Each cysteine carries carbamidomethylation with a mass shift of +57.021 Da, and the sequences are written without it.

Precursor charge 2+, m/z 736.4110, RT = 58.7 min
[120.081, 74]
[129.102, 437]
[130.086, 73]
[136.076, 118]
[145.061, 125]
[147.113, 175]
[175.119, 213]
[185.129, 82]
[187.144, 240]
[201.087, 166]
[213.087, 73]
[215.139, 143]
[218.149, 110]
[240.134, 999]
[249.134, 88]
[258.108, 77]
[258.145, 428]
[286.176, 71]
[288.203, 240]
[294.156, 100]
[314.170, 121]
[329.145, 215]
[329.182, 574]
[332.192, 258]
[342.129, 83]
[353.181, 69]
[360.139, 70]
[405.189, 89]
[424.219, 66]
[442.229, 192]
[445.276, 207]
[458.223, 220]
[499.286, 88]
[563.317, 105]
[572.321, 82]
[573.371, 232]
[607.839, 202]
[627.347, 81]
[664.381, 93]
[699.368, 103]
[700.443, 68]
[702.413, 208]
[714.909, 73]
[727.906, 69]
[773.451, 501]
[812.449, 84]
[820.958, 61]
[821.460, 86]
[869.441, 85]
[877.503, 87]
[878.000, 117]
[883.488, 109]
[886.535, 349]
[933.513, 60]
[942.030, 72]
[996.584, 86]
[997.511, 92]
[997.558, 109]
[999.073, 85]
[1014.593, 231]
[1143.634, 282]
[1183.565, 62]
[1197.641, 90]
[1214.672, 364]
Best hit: [Carbamyl]-TIAEQLAEKINAK
Certainty: 99%
Alternative assignments: n/a
Calculated mass: 1470.8042 Da
Mass error: +2.2 ppm
Protein: Probable ATP-dependent RNA helicase DDX46 (DDX46, Q7L014)
Protein positions: 895-907
Species: Homo sapiens
Marked peaks: 129.102 (y1-H2O), 130.086 (y1-NH3), 145.061 (b1), 147.113 (y1), 185.129 (internal IA), 201.087 (internal AE), 218.149 (y2), 240.134 (b2-H2O), 258.108 (internal EQ), 258.145 (b2), 314.170 (internal IAE), 329.145 (internal AEQ), 329.182 (b3), 332.192 (y3), 442.229 (internal IAEQ), 445.276 (y4), 458.223 (b4), 499.286 (y9-NH3^2+), 563.317 (y10-H2O^2+), 572.321 (y10^2+), 573.371 (y5), 607.839 (y11^2+), 664.381 (y12^2+), 699.368 (b6), 702.413 (y6), 773.451 (y7), 886.535 (y8), 996.584 (y9-H2O), 997.558 (y9-NH3), 1014.593 (y9), 1143.634 (y10), 1197.641 (y11-NH3), 1214.672 (y11)

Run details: Material from Homo sapiens was analysed. The sample: clinical group: histologically normal; time: adult; material: natural killer cells; extract: basic reversed-phase peptide fractionation; method: basic reversed-phase fractionation, LTQ Orbitrap Elite; fraction: 22. The digestion used trypsin. Fragmentation type: HCD.